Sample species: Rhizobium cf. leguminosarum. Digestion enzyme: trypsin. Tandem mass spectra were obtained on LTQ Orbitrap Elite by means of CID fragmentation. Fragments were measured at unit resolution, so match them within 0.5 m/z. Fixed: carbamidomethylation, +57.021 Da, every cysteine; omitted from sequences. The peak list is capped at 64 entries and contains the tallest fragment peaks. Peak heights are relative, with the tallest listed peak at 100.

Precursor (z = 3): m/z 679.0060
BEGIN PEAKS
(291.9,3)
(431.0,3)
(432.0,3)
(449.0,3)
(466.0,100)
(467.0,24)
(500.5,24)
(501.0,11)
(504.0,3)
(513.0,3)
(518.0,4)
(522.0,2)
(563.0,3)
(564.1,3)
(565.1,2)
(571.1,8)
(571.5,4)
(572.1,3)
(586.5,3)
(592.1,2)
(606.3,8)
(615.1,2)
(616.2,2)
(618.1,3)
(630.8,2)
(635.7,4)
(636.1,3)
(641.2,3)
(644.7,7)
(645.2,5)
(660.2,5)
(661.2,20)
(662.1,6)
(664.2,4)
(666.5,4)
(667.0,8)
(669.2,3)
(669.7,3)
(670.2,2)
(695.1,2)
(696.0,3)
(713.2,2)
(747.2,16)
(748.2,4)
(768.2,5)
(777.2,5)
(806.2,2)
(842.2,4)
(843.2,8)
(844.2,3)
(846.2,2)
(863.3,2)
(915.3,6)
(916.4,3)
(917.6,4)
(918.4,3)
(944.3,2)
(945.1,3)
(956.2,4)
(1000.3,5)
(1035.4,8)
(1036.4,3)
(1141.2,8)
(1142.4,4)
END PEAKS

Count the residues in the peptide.
Peptide length = 19 residues.

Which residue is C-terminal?
It is arginine (R).

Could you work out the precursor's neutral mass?
2033.996 Da, calculated as (m/z − 1.00728) × 3.

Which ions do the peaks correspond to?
{"y10++": 500.5, "b12++": 644.7, "y7": 747.2, "y7 iso1": 748.2, "b7": 777.2, "y10": 1000.3, "b9": 1035.4, "b9 iso1": 1036.4}

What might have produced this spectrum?
KYGTLTIEEPGVGDDDIGR
Probability: 0.95

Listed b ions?
b7, b9 and b12.

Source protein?
CDP-diacylglycerol--serine O-phosphatidyltransferase (GGE16_001258, A0AAE2SV86, Rhizobium leguminosarum), residues 261 to 279; the same sequence is also encoded elsewhere (other genes: 2).